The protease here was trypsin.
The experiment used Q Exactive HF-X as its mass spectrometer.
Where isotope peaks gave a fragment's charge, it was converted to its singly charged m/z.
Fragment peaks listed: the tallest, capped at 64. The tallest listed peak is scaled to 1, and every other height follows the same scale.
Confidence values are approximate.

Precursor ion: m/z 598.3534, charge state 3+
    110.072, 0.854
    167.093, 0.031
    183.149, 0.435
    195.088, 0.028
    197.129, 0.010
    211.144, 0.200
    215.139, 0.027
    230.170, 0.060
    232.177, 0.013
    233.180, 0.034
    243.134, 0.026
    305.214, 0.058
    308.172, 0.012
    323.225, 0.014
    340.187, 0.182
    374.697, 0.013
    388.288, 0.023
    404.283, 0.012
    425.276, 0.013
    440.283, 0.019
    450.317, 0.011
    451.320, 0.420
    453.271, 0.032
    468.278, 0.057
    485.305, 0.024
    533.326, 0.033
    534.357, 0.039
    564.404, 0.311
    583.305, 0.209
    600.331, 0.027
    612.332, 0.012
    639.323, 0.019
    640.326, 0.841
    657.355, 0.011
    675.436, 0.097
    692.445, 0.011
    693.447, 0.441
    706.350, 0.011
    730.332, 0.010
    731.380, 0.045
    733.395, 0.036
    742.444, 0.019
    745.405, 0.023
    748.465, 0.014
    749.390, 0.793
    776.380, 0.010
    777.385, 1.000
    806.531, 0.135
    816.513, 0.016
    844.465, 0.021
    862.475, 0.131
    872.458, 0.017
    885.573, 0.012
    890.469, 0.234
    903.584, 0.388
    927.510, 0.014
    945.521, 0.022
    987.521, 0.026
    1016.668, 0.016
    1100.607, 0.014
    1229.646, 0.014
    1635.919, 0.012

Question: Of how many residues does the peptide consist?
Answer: 10 amino acid residues.

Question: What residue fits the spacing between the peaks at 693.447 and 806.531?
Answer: Observed 113.084, residue mass 113.084, matched to leucine or isoleucine (L/I).

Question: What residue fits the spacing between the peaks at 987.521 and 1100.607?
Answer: The separation is 113.086, consistent with leucine or isoleucine (L/I) at residue mass 113.084.

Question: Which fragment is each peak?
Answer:
immonium H	110.072
internal GH-CO	167.093
internal LP-CO	183.149
internal GH	195.088
internal LP	211.144
internal IE-CO	215.139
internal IE	243.134
intact tag	305.214
internal GHL	308.172
internal PIE	340.187
a1	440.283
y1	451.320
internal LPIE	453.271
b1	468.278
y2	564.404
b2	583.305
a3	612.332
b3	640.326
y3-H2O	675.436
y3	693.447
a4	749.390
b4	777.385
y4	806.531
a5	862.475
b5-H2O	872.458
y5-H2O	885.573
b5	890.469
y5	903.584
b6	987.521
y6	1016.668
b7	1100.607
b8	1229.646

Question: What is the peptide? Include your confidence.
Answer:
1) (tmtpro)-YDGHLPIEIK(tmtpro), near certain

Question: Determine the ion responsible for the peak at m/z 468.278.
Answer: At m/z 468.278: b1, corresponding to the first residue (Y), charge 1+.

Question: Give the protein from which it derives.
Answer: Nicotinamide phosphoribosyltransferase (NAMPT, A0A9F2R933), residues 89 to 98.

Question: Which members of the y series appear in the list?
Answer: y1, y2, y3, y4, y5 and y6.